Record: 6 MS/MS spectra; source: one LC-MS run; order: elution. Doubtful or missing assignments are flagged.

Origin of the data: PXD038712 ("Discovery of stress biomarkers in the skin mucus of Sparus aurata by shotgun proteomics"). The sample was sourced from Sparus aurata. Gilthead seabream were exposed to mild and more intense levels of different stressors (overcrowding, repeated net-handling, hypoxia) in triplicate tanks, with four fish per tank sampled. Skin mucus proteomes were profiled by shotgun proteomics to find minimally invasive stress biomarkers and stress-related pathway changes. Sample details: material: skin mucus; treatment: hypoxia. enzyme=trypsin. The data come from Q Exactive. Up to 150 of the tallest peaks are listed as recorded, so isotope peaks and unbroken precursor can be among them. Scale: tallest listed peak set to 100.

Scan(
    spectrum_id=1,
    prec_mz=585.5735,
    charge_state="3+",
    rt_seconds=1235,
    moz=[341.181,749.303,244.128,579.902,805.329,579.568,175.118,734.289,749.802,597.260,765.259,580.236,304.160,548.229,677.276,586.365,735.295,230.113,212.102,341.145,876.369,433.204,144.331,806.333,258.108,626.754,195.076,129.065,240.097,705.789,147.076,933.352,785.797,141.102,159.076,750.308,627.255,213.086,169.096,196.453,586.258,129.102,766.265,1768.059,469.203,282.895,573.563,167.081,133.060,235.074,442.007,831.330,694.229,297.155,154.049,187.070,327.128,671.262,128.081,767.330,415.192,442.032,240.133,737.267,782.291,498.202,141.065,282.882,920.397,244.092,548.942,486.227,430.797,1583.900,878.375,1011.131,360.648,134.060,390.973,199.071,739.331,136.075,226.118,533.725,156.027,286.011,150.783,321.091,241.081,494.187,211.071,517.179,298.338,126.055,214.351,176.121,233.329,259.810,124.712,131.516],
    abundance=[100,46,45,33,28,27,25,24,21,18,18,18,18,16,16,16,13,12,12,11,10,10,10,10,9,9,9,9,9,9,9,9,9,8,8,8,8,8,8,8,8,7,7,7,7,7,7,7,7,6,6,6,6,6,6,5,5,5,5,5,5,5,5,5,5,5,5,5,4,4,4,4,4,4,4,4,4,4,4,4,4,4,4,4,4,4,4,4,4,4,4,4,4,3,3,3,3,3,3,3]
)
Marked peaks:
y_1 +R 175.12
y_2 +E 304.16
y_3 +E 433.20
y_4 +D 548.23
y_5 +E 677.28
y_6 +G 734.29
y_7 +A 805.33
y_8 +A 876.37
y_12^2 626.75
y_14^2 +GT 705.79
y_15^2 +S 749.30
b_2 +QE 258.11
b_8 782.29
y_3-18 415.19
b_2-18 240.10
b_2-17 241.08
b_3-18 327.13
b_7-17 694.23
b_8-17 765.26
b_10-17 933.35
a_2 230.11
precursor-18^3 579.57
precursor-17^3 579.90
int AG 129.07
int GT-18 141.07
int AP-28 141.10
int GT 159.08
int AP 169.10
int GE 187.07
int APA 240.13
int PAAG 297.16
y_1 M+1 176.12
precursor-17^3 M+1 580.24
y_12^2 M+1 627.26
y_6 M+1 735.30
y_15^2 M+1 749.80
y_15^2 M+2 750.31
b_8-17 M+1 766.27
y_7 M+1 806.33
Sequence: QESGTGEAPAAGEDEER + a sodium ion in place of a proton (+21.982 Da) (site open)
Match confidence: 0.90
Species: Sparus aurata; Precursor neutral mass: 1753.699 Da

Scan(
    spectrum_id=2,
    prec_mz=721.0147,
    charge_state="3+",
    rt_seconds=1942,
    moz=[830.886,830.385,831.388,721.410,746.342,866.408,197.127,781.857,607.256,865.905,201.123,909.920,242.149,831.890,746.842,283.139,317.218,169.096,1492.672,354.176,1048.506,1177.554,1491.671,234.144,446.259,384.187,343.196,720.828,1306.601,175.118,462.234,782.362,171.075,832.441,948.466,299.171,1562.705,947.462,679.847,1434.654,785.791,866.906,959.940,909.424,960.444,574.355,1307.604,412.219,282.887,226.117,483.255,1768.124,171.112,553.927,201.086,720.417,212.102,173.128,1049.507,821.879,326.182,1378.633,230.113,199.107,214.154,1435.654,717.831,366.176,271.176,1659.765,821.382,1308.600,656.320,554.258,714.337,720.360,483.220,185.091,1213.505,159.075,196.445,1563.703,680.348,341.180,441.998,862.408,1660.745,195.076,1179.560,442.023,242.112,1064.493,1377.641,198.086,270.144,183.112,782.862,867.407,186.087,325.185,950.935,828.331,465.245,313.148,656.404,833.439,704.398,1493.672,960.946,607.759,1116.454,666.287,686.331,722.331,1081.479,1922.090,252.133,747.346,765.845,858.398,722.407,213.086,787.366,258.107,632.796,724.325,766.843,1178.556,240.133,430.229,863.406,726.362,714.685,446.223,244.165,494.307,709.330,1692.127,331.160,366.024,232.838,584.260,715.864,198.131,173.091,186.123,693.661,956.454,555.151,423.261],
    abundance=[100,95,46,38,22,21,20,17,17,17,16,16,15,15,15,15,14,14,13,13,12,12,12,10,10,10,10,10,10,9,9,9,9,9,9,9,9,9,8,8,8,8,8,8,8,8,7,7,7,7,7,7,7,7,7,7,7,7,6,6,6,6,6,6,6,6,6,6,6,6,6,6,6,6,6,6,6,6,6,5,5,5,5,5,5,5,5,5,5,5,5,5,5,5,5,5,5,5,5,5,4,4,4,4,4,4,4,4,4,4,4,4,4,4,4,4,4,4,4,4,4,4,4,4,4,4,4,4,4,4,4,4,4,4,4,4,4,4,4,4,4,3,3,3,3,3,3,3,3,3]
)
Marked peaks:
y_3 +GLK 317.22
y_4 +E 446.26
y_5 +K 574.36
y_7 +EE 832.44
y_8 +D 947.46
y_9 +T 1048.51
y_10 +E 1177.55
y_11 +E 1306.60
y_12 +A 1377.64
y_13 +G 1434.65
y_13^2 717.83
y_14 +G 1491.67
y_14^2 746.34
y_15 +A 1562.71
y_15^2 781.86
y_16 +P 1659.77
y_16^2 830.39
y_17^2 +A 865.91
y_18^2 +S 909.42
y_19^2 +T 959.94
b_3 +AAV 242.15
b_4 +T 343.20
b_5 +S 430.23
b_20^2 950.94
y_16-18^2 821.38
b_4-18 325.19
b_5-18 412.22
b_6-18 483.26
a_3 214.15
precursor-18^3 714.69
int SA 159.08
int AP 169.10
int AV 171.11
int AE-28 173.09
int VT-28 173.13
int VT-18 183.11
int AGG 186.09
int AE 201.09
int VT 201.12
int PAG 226.12
int APA 240.13
int GAE 258.11
int PAGG 283.14
int PAGGA 354.18
int PAGGAE 483.22
y_14^2 M+1 746.84
y_14^2 M+2 747.35
y_15^2 M+1 782.36
y_15^2 M+2 782.86
y_16-18^2 M+1 821.88
y_16^2 M+1 830.89
y_16^2 M+2 831.39
y_16^2 M+3 831.89
y_7 M+1 833.44
y_17^2 M+1 866.41
y_17^2 M+2 866.91
y_17^2 M+3 867.41
y_18^2 M+1 909.92
y_8 M+1 948.47
y_19^2 M+1 960.44
y_19^2 M+2 960.95
y_9 M+1 1049.51
y_10 M+1 1178.56
y_10 M+2 1179.56
y_11 M+1 1307.60
y_11 M+2 1308.60
y_12 M+1 1378.63
y_13 M+1 1435.65
y_14 M+1 1492.67
y_14 M+2 1493.67
y_15 M+1 1563.70
Sequence: AAVTSAPAGGAEETDEEKEGLK selected as M+1
Match confidence: 0.99
Monoisotopic mass: 2159.0230 Da; Species: Sparus aurata; Precursor neutral mass: 2160.022 Da (M+1 peak)

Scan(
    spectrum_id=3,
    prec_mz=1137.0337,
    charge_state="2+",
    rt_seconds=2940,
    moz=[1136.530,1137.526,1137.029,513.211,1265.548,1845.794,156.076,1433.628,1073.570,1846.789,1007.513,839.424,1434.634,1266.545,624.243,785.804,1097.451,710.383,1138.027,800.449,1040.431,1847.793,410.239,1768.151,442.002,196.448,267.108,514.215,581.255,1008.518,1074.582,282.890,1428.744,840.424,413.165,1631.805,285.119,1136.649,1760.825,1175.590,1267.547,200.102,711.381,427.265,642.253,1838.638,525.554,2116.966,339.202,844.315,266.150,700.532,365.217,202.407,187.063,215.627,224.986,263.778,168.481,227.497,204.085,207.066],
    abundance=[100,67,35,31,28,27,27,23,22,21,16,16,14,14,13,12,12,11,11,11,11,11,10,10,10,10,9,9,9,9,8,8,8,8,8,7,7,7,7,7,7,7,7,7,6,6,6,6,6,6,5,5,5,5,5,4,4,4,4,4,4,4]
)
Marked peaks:
y_1 +H 156.08
y_2 +E 285.12
y_4 +PM 513.21
y_5 +E 642.25
y_7 +SD 844.32
y_9 +PV 1040.43
y_10 +G 1097.45
y_12 +PA 1265.55
y_14 +PA 1433.63
y_18 1845.79
b_4 427.27
b_7 +PAD 710.38
b_8 +E 839.42
b_10 +PA 1007.51
b_12 +PA 1175.59
b_15 +GPV 1428.74
b_21 2116.97
y_2-18 267.11
y_5-18 624.24
b_4-17 410.24
precursor^2 1136.53
int AQ 200.10
int PAP 266.15
int PADE 413.17
int PADEPA 581.26
y_4 M+1 514.22
b_7 M+1 711.38
b_8 M+1 840.42
b_10 M+1 1008.52
precursor^2 M+1 1137.03
precursor^2 M+2 1137.53
precursor^2 M+3 1138.03
y_12 M+1 1266.55
y_12 M+2 1267.55
y_14 M+1 1434.63
y_18 M+1 1846.79
y_18 M+2 1847.79
Sequence: KVAQPADEPAPAGPVSDEPMEH selected as M+1
Match confidence: 0.99
Monoisotopic mass: 2271.0478 Da; Species: Sparus aurata; Precursor neutral mass: 2272.053 Da (M+1 peak)

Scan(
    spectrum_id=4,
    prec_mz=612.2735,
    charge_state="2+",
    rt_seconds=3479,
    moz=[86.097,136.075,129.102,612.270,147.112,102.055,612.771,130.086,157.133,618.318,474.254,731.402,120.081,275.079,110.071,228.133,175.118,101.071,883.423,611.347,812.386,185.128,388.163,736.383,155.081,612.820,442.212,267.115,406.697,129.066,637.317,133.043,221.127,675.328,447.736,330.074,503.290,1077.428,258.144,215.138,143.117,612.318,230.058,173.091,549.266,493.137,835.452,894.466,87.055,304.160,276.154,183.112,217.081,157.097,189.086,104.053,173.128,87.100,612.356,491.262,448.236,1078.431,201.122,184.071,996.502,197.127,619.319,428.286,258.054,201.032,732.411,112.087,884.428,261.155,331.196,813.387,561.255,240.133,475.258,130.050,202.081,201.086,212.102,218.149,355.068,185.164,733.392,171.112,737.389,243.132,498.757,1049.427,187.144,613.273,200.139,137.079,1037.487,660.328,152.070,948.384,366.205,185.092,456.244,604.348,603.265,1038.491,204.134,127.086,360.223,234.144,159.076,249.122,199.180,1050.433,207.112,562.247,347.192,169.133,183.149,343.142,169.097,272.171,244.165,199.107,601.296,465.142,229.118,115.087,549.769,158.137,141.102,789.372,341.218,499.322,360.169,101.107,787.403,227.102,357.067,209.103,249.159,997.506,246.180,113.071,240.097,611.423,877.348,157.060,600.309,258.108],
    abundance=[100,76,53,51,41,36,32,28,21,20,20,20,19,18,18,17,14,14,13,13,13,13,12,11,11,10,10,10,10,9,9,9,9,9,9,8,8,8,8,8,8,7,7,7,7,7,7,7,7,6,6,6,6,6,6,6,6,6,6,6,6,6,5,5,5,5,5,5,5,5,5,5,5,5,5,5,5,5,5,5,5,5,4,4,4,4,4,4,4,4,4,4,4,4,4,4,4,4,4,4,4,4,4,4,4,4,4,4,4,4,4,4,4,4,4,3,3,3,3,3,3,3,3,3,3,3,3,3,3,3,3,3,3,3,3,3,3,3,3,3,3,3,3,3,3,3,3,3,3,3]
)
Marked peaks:
y_1 +K 147.11
y_2 +E 276.15
y_3 +A 347.19
y_4 +R 503.29
y_5 +D 618.32
y_6 +L 731.40
y_6^2 366.21
y_7 +Y 894.47
y_7^2 447.74
b_2 +C(+39.99)G 201.03
b_3 +E 330.07
b_4 +Y 493.14
b_7 +LDR 877.35
b_8 +A 948.38
b_9 +E 1077.43
y_1-18 129.10
y_1-17 130.09
y_2-18 258.14
y_5-18 600.31
y_5-17 601.30
a_4 465.14
a_9 1049.43
precursor-18^2 603.27
precursor^2 612.27
immonium L/I 86.10
immonium K 101.11
immonium E 102.06
immonium R-17 112.09
immonium Y 136.08
immonium L/I M+1 87.10
immonium Y M+1 137.08
y_7^2 M+1 448.24
precursor^2 M+1 612.77
precursor^2 M+2 613.27
y_5 M+1 619.32
y_6 M+1 732.41
a_9 M+1 1050.43
b_9 M+1 1078.43
Sequence: C(+39.99)GEYLDRAEK
Match confidence: 0.75
Precursor neutral mass: 1222.532 Da

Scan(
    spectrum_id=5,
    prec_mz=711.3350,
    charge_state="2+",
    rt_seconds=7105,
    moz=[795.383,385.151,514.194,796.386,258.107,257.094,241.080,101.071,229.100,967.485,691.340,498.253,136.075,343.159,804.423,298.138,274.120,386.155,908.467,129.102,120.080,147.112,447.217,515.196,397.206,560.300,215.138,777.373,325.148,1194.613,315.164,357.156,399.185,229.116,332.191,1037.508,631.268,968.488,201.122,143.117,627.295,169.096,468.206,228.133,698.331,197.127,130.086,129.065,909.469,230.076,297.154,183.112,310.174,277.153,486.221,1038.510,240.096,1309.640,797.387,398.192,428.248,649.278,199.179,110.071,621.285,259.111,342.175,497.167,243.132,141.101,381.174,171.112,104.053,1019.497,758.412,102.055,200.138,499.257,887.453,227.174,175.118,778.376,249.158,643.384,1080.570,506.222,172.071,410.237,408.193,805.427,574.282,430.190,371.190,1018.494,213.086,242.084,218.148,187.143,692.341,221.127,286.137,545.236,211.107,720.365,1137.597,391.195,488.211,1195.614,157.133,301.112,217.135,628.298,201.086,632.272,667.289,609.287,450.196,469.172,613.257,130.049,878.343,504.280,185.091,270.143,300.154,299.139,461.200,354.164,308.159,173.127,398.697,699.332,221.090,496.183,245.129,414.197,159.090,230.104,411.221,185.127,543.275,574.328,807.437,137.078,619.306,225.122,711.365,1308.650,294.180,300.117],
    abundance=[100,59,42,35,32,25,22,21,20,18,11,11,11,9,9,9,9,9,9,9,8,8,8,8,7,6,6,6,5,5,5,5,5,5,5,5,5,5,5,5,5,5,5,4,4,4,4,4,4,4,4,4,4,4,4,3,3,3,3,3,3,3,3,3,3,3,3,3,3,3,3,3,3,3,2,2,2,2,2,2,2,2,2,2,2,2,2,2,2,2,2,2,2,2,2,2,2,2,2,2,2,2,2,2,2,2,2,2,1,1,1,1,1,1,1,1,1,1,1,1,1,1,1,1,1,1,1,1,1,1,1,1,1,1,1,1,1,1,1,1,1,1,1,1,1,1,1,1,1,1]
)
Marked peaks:
y_1 +K 147.11
y_2 +Y 310.17
y_3 +S 397.21
y_4 +T 498.25
y_5 +E 627.30
y_6 +A 698.33
y_7 +P 795.38
y_7^2 398.19
y_8 +I 908.47
y_9 +E 1037.51
b_2 +C(+39.99)L 257.09
b_3 +Q 385.15
b_4 +E 514.19
y_1-18 129.10
y_1-17 130.09
y_5-18 609.29
y_7-18 777.37
y_9-18 1019.50
y_10-18^2 574.28
b_4-18 496.18
b_4-17 497.17
a_2 229.10
a_3 357.16
int PA-28 141.10
int PA 169.10
int AE 201.09
int EI-28 215.14
int EI-18 225.12
int QE-18 240.10
int EI 243.13
int QE 258.11
int PAE 298.14
int LQE 371.19
int PAET 399.19
int EIPA 411.22
int PAETSY 649.28
immonium Q 101.07
immonium E 102.06
immonium Y 136.08
immonium Y M+1 137.08
a_2 M+1 230.10
int QE M+1 259.11
int PAE M+1 299.14
b_3 M+1 386.16
y_7^2 M+1 398.70
y_4 M+1 499.26
b_4 M+1 515.20
y_5 M+1 628.30
y_6 M+1 699.33
y_7-18 M+1 778.38
y_7 M+1 796.39
y_7 M+2 797.39
y_8 M+1 909.47
y_9 M+1 1038.51
Sequence: C(+39.99)LQEIPAETSYK
Match confidence: 0.75
Precursor neutral mass: 1420.655 Da

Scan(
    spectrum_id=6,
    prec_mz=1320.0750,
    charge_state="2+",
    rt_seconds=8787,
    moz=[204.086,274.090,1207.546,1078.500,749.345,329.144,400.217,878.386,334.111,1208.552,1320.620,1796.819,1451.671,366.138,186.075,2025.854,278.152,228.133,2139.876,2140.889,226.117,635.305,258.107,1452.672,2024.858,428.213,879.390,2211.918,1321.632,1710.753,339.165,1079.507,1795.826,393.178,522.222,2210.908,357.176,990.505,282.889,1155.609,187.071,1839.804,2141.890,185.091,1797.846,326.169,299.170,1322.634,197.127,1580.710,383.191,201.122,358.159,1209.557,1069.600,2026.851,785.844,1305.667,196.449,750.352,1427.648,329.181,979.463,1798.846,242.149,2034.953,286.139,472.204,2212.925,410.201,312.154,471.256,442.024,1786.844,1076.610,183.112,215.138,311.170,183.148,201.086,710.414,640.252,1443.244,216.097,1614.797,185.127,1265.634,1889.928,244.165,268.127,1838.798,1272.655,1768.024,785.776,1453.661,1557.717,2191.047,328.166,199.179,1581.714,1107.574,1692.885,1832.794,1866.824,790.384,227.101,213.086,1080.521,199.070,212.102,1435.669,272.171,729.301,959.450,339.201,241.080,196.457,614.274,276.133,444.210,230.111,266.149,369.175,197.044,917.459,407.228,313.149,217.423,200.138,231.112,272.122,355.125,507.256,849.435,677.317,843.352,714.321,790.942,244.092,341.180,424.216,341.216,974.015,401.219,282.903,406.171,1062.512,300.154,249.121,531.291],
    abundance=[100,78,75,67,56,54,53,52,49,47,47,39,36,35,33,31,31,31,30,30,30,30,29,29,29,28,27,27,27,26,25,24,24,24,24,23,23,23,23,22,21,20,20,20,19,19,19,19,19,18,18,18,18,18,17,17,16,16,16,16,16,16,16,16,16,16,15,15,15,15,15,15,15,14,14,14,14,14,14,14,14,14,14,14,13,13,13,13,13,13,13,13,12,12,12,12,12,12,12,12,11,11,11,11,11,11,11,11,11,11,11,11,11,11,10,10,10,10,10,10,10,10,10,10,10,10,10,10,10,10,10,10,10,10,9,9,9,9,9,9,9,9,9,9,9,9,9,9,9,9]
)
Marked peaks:
y_2 +MK 278.15
y_3 +D 393.18
y_4 +E 522.22
y_5 +L 635.31
y_6 +N 749.35
y_7 +E 878.39
y_9 +SI 1078.50
y_10 +E 1207.55
y_12 +MI 1451.67
y_13 +E 1580.71
y_15 +EE 1838.80
y_17 +GE 2024.86
y_18 +D 2139.88
y_19 +A 2210.91
b_3 +AAE 272.12
b_4 +G 329.14
b_5 +V 428.21
b_7 +AD 614.27
b_5-18 410.20
a_5 400.22
int GVA 228.13
int ADG 244.09
int AEG 258.11
int EGV-18 268.13
int EGV 286.14
int IEN-18 339.17
int IEN 357.18
int LED 358.16
int NLED 472.20
a_5 M+1 401.22
y_6 M+1 750.35
y_7 M+1 879.39
y_9 M+1 1079.51
y_10 M+1 1208.55
y_10 M+2 1209.56
y_12 M+1 1452.67
y_13 M+1 1581.71
y_15 M+1 1839.80
y_17 M+1 2025.85
y_17 M+2 2026.85
y_18 M+1 2140.89
y_18 M+2 2141.89
y_19 M+1 2211.92
y_19 M+2 2212.93
Sequence: AAEGVADGEEEEMIESIENLEDMK selected as M+1
Match confidence: 0.99
Monoisotopic mass: 2637.1310 Da; Species: Sparus aurata; Precursor neutral mass: 2638.135 Da (M+1 peak)